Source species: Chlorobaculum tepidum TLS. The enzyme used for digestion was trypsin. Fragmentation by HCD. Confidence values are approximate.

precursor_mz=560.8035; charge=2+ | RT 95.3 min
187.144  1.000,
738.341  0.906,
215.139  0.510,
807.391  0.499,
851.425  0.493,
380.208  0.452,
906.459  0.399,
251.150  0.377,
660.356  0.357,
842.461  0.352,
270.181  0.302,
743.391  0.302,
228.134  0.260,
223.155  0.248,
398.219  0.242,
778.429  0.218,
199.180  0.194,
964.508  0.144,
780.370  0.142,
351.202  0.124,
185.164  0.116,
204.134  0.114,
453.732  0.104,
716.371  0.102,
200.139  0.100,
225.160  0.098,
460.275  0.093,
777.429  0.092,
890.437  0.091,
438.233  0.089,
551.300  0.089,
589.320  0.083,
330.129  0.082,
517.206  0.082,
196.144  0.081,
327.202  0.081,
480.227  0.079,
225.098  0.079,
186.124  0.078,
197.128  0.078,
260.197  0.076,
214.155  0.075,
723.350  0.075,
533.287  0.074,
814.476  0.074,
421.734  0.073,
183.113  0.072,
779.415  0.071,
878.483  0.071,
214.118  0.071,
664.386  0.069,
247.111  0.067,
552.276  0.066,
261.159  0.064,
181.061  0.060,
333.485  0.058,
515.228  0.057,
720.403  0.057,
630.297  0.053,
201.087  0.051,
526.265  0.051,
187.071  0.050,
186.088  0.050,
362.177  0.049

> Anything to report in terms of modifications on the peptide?
No modification to report.

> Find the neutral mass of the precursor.
1119.592 Da, which is the difference m/z − 1.00728 multiplied by 2.

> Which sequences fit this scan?
GVILGENSFGK - 0.99

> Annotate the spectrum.
y2-H2O = 186.124, y2 = 204.134, b3 = 270.181, y3 = 351.202, y4 = 438.233, y5 = 552.276, y7 = 738.341, y8 = 851.425, y9 = 964.508

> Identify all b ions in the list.
b3.

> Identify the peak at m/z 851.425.
For m/z 851.425, the assignment is y8: the last 8 residues (LGENSFGK), charge 1+.